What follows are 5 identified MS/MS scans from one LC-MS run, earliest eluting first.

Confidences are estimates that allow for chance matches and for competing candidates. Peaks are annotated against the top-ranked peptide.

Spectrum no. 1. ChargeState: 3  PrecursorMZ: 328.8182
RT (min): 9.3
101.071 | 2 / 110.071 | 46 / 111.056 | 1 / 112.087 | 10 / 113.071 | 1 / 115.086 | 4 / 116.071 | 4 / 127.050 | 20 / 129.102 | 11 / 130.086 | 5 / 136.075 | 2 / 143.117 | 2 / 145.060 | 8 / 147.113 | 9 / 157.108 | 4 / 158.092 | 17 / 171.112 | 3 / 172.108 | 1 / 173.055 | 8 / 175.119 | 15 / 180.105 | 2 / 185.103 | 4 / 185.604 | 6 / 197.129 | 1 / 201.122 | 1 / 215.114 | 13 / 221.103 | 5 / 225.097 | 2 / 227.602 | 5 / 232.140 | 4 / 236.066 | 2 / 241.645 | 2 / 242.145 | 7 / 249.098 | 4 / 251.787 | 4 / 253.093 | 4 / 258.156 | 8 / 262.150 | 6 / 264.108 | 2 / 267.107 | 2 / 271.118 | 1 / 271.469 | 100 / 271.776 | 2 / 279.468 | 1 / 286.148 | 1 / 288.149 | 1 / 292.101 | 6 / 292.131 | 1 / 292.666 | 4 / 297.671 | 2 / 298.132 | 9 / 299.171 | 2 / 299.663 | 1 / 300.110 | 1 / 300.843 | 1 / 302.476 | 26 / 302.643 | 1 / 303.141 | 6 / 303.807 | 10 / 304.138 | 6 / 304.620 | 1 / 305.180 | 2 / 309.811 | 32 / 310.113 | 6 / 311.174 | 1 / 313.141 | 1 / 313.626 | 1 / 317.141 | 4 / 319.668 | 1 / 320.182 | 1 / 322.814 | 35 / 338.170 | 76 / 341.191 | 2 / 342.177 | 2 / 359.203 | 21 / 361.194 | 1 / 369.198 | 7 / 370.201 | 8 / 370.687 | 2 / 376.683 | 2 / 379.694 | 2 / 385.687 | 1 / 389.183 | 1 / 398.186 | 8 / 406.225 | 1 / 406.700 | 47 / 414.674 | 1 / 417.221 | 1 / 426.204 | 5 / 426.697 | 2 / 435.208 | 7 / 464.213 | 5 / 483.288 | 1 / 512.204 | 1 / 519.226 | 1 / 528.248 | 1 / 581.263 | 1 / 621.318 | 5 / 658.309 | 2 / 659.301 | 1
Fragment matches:
175.119 → y1
262.150 → y2
359.203 → y3
180.105 → y3++
258.156 → y4++
338.170 → y5++
406.700 → y6++
271.469 → y6+++
464.213 → y7++
309.811 → y7+++
173.055 → b2
310.113 → b3
313.626 → b5++
157.108 → y1-H2O
158.092 → y1-NH3
341.191 → y3-H2O
342.177 → y3-NH3
658.309 → y5-NH3
398.186 → y6-NH3++
292.101 → b3-H2O
304.620 → b5-H2O++
145.060 → a2
322.814 → prec-H2O+++
225.097 → DH-CO internal
253.093 → DH internal
110.071 → imm(H)
112.087 → imm(R-NH3)
Peptide call: GDHC(+57.02)RPSR
ID confidence: firm, 99%

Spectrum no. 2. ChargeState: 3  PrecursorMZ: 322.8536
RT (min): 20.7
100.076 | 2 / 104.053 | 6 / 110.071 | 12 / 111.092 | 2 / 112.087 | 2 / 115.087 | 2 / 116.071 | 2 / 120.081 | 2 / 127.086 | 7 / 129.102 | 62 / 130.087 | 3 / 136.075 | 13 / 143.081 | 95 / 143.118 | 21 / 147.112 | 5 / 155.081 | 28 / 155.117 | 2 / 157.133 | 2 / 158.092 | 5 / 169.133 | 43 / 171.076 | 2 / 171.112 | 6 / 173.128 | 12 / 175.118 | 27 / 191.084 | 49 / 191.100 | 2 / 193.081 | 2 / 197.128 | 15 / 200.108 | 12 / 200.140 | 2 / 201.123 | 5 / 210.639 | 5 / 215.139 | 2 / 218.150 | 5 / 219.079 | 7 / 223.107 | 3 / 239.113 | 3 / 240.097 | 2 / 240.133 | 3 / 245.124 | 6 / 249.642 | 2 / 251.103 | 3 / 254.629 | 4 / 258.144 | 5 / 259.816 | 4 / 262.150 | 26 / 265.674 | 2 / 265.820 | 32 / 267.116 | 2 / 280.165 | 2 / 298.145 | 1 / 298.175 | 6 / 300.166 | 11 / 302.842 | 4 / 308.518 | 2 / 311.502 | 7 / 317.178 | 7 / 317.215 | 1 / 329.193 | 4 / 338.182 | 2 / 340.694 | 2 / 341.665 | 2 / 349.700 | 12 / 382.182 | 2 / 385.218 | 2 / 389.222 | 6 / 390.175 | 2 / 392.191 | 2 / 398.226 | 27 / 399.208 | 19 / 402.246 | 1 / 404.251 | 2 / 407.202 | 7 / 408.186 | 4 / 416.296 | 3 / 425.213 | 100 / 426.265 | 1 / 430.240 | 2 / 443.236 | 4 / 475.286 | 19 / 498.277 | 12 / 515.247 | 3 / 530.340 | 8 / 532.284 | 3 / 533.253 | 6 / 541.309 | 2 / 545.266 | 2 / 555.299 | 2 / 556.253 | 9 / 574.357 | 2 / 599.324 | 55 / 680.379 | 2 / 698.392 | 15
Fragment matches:
175.118 → y1
262.150 → y2
399.208 → y3
200.108 → y3++
498.277 → y4
249.642 → y4++
599.324 → y5
300.166 → y5++
698.392 → y6
349.700 → y6++
398.226 → y7++
265.820 → y7+++
158.092 → y1-NH3
245.124 → y2-NH3
382.182 → y3-NH3
191.100 → y3-H2O++
680.379 → y6-H2O
340.694 → y6-H2O++
389.222 → y7-H2O++
317.178 → prec-NH3+++
280.165 → PVT-H2O internal
298.175 → PVT internal
338.182 → TVH internal
425.213 → TVHS internal
110.071 → imm(H)
112.087 → imm(R-NH3)
Peptide call: (+43.01)-KPVTVHSR
ID confidence: firm, 98%

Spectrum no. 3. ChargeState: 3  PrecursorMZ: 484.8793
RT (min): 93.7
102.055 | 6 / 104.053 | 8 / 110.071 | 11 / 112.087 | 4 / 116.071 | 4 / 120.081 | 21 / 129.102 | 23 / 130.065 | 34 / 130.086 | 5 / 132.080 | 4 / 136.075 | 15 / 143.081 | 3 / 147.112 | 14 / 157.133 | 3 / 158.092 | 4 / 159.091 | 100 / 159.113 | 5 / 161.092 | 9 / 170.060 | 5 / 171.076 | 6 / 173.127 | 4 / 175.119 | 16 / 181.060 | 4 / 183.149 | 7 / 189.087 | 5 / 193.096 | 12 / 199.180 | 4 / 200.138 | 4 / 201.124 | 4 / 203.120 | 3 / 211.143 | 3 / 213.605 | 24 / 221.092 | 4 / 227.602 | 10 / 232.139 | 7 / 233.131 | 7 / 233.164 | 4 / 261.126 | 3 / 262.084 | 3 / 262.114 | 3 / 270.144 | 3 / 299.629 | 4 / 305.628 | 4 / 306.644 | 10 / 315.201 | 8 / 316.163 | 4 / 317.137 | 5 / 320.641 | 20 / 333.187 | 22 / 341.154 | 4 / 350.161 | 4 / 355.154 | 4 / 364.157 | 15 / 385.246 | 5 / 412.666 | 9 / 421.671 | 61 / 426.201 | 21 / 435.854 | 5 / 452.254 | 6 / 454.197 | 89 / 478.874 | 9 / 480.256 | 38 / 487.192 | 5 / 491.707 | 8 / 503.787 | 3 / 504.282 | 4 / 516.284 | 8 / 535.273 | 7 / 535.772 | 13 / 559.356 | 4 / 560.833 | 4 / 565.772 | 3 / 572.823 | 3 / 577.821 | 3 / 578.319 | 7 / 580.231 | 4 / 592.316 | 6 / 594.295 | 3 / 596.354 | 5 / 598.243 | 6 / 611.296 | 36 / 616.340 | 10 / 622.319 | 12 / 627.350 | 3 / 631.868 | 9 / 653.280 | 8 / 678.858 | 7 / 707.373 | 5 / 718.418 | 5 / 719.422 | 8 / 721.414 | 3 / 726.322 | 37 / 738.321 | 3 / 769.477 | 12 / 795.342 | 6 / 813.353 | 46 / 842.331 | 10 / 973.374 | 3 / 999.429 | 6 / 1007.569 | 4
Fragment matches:
175.119 → y1
232.139 → y2
333.187 → y3
480.256 → y4
611.296 → y5
726.322 → y6
813.353 → y7
999.429 → y8
317.137 → b2
454.197 → b3
227.602 → b3++
320.641 → b4++
364.157 → b5++
842.331 → b6
421.671 → b6++
973.374 → b7
487.192 → b7++
158.092 → y1-NH3
316.163 → y3-NH3
795.342 → y7-H2O
491.707 → y8-NH3++
355.154 → b5-H2O++
412.666 → b6-H2O++
426.201 → a3
478.874 → prec-H2O+++
104.053 → imm(M)
110.071 → imm(H)
112.087 → imm(R-NH3)
120.081 → imm(F)
159.091 → imm(W)
Peptide call: RC(+57.02)HWSDMFTGR
ID confidence: firm, 99%

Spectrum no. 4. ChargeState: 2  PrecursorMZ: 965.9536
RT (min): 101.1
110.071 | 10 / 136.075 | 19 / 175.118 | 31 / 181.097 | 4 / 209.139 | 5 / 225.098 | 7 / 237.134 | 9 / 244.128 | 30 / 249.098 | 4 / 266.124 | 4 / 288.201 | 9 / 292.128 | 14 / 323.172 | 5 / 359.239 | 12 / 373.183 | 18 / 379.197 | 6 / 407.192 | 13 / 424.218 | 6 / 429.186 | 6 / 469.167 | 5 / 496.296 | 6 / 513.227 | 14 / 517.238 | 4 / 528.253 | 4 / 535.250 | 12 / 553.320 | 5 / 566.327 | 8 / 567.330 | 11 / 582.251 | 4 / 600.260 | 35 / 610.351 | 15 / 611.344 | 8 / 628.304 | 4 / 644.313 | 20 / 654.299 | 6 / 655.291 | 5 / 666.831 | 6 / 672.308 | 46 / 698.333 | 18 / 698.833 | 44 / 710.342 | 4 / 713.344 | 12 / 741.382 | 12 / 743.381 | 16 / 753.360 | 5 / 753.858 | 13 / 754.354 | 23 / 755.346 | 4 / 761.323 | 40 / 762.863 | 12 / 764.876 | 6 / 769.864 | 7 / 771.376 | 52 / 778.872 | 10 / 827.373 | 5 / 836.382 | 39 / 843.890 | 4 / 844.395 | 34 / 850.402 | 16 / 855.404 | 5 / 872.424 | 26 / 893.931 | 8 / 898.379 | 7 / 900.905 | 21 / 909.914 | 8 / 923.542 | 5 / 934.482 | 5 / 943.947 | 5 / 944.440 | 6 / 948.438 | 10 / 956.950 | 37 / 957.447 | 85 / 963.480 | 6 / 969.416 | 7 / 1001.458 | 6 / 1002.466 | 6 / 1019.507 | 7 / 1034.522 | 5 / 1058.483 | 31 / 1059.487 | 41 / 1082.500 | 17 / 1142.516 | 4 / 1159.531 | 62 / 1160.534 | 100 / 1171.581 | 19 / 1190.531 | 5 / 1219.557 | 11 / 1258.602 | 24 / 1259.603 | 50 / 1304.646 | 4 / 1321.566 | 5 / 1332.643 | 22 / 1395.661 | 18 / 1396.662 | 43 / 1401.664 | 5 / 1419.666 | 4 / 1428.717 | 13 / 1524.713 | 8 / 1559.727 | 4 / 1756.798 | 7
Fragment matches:
175.118 → y1
288.201 → y2
359.239 → y3
496.296 → y4
553.320 → y5
741.382 → y7
1001.458 → y9
1159.531 → y11
1258.602 → y12
1395.661 → y13
698.333 → y13++
843.890 → y15++
244.128 → b3
407.192 → b4
535.250 → b5
672.308 → b6
771.376 → b7
872.424 → b8
1058.483 → b10
1142.516 → y11-NH3
753.858 → y14-NH3++
517.238 → b5-H2O
654.299 → b6-H2O
753.360 → b7-H2O
754.354 → b7-NH3
855.404 → b8-NH3
379.197 → a4
644.313 → a6
743.381 → a7
956.950 → prec-NH3++
266.124 → GHA internal
429.186 → YQH internal
528.253 → VYQH internal
110.071 → imm(H)
136.075 → imm(Y)
698.833 → y13++ isotope
844.395 → y15++ isotope
957.447 → prec-NH3++ isotope
1002.466 → y9 isotope
1059.487 → b10 isotope
1160.534 → y11 isotope
1259.603 → y12 isotope
1396.662 → y13 isotope
Peptide call: SGVYQHVTGEMMGGHAIR isolated at M+1
ID confidence: good, 90%

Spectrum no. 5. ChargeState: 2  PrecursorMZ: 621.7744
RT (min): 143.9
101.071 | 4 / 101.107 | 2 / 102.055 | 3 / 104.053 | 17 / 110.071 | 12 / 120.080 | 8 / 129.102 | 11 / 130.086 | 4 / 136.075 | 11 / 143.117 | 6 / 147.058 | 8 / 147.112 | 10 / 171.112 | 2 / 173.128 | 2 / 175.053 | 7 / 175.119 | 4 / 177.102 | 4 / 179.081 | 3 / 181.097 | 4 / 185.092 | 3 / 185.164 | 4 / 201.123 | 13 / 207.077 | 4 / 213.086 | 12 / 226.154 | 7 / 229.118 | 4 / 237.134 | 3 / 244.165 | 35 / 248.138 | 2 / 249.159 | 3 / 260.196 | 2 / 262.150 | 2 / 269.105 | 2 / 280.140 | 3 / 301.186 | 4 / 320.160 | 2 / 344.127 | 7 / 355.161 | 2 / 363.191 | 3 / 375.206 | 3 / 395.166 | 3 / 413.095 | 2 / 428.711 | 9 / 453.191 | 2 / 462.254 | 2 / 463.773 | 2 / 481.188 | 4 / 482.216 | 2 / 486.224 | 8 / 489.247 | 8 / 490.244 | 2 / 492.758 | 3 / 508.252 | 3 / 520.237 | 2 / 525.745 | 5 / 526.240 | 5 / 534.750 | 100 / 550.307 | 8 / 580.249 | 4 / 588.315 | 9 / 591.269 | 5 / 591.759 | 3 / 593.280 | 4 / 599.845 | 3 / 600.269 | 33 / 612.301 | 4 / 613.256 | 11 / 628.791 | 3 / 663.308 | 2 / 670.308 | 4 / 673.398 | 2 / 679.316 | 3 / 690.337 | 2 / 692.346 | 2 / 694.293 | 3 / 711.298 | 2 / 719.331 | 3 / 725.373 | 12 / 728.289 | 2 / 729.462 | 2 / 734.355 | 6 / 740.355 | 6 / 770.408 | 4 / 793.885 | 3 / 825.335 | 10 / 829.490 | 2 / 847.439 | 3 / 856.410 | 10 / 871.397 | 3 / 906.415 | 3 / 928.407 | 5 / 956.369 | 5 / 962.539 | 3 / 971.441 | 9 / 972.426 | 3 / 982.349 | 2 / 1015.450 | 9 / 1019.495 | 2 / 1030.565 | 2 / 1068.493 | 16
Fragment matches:
147.112 → y1
244.165 → y2
375.206 → y3
489.247 → y4
588.315 → y5
725.373 → y6
363.191 → y6++
856.410 → y7
428.711 → y7++
971.441 → y8
486.224 → y8++
1068.493 → y9
534.750 → y9++
175.053 → b1
129.102 → y1-H2O
130.086 → y1-NH3
226.154 → y2-H2O
525.745 → y9-H2O++
526.240 → y9-NH3++
982.349 → b8-NH3
147.058 → a1
613.256 → prec-NH3++
185.092 → PD-CO internal
213.086 → PD internal
237.134 → HV internal
269.105 → MH internal
344.127 → PDM internal
481.188 → PDMH internal
482.216 → MHVN internal
580.249 → PDMHV internal
694.293 → PDMHVN internal
101.107 → imm(K)
104.053 → imm(M)
110.071 → imm(H)
Peptide call: (+43.01)-MPDMHVNMPK
ID confidence: firm, 99%

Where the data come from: The sample analysed here came from Homo sapiens. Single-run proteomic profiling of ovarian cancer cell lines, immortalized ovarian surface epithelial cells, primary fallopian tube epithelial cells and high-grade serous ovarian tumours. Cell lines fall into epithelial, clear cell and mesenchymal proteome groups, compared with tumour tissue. Sample details: material: cell line; strain: 59M. Protein digestion was performed with trypsin. Precursor fragmentation: HCD.